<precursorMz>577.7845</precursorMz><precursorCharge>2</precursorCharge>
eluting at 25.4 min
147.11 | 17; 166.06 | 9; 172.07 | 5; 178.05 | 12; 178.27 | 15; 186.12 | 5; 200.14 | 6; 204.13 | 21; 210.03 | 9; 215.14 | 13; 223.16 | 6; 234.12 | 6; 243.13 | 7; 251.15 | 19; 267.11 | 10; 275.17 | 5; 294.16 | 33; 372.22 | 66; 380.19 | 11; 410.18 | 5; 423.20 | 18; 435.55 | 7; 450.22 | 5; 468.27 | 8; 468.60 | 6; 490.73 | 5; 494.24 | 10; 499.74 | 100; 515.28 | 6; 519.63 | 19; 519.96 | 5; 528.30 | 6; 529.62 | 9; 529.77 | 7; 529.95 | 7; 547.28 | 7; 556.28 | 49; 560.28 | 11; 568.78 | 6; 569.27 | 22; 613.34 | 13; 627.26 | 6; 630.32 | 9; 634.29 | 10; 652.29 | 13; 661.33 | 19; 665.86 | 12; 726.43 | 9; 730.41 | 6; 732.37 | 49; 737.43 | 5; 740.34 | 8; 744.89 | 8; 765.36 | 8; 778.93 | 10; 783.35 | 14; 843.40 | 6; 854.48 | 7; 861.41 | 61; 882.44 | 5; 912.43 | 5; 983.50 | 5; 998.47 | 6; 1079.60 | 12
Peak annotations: y1+ at 147.11; y2-H2O+ at 186.12; y2+ at 204.13; internal HE at 267.11; y3+ at 275.17; b2+ at 294.16; y4+ at 372.22; b3+ at 423.20; y10-H2O++ at 490.73; b4+ at 494.24; y10++ at 499.74; y6+ at 560.28; precursor-H2O++ at 568.78; precursor-NH3++ at 569.27; b6-H2O+ at 634.29; y7+ at 661.33; y8+ at 732.37; b7+ at 783.35; y9-H2O+ at 843.40; y9+ at 861.41; y10+ at 998.47
Peptide: (+43.01)-IHEATGMPAGK (0.90)
Mods: carbamylation on the N-terminus | Formula: C48H79N15O16S | Matched intensity: 55% | Bonds covered: 9 of 10 | Measured neutral mass: 1153.554 Da | Order not fixed by the main ion series: G6-M7

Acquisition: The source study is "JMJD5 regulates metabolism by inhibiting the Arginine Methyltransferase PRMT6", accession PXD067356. The study's record names Homo sapiens and Mus musculus. The sample: genotype: JMJD5 catalytically dead mutant. Digestion: trypsin. Tandem mass spectra were obtained on Orbitrap Fusion Lumos by means of HCD fragmentation.